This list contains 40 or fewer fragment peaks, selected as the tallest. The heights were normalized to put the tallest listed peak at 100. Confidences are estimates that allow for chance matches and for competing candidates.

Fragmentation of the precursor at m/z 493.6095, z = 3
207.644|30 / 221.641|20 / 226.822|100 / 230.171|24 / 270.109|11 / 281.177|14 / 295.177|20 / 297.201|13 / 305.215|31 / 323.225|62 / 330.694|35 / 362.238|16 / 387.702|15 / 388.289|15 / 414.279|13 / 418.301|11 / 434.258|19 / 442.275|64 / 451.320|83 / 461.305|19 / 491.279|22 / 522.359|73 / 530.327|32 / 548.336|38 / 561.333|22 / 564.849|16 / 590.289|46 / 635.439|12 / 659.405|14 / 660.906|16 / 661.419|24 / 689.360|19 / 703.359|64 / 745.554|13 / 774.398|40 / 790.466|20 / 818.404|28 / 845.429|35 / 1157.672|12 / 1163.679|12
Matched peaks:
ion	m/z
tag ion	305.215
b(1)	362.238
b(2)	461.305
b(3)-H2O	530.327
b(3)	548.336
y(5)	590.289
b(4)	661.419
y(6)	689.360
b(5)	790.466
y(7)	818.404
Suggested sequence: (+304.21)-GVSLEVSQEAR (confidence 0.99)
Modifications: a TMTpro tag on the N-terminus
Formula: C56[13C]7H108N16[15N]2O22
Calculated monoisotopic mass: 1477.8061 Da
Cleavages seen: 6 of 10
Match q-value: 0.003

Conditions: The digest was prepared with trypsin. For these measurements the instrument was Orbitrap Fusion Lumos.